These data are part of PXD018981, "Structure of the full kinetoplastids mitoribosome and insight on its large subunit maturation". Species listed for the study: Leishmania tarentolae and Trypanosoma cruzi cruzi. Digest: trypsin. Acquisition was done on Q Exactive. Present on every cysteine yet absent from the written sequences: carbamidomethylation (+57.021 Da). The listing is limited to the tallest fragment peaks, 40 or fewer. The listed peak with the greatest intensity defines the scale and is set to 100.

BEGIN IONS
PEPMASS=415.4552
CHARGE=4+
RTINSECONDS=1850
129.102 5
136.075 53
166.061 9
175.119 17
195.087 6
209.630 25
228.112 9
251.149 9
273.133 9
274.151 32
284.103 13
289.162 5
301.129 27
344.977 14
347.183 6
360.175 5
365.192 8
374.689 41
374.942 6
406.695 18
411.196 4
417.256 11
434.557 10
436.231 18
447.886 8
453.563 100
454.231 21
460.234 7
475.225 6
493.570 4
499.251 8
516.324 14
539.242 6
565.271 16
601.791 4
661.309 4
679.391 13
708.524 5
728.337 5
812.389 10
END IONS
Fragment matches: 175.119 [y_1]; 209.630 [y_3++]; 274.151 [y_4++]; 360.175 [y_6++]; 460.234 [y_8++]; 434.557 [y_11+++]; 453.563 [y_12+++]; 374.689 [y_13++++]; 301.129 [b_2]; 499.251 [b_9++]; 273.133 [a_2]; 411.196 [p-NH3++++]; 195.087 [internal HG]; 136.075 [immonium Y]; 374.942 [y_13++++ isotope]
Assignment: YHGPERTVGDESRR, firm, 99%
Elemental formula: C68H107N25O24
Monoisotopic mass: 1657.7921 Da
Precursor error: -0.2 ppm
Share of listed intensity explained: 59%
Bonds covered: 9 of 13
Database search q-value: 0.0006
Further peaks fit a co-eluting peptide: HLNAEYVNRK, charge 3, m/z 415.22; its peaks: 251.149 [b_2]; 365.192 [b_3]; 417.256 [y_3]; 436.231 [b_4]; 516.324 [y_4]; 565.271 [b_5]; 679.391 [y_5]; 728.337 [b_6]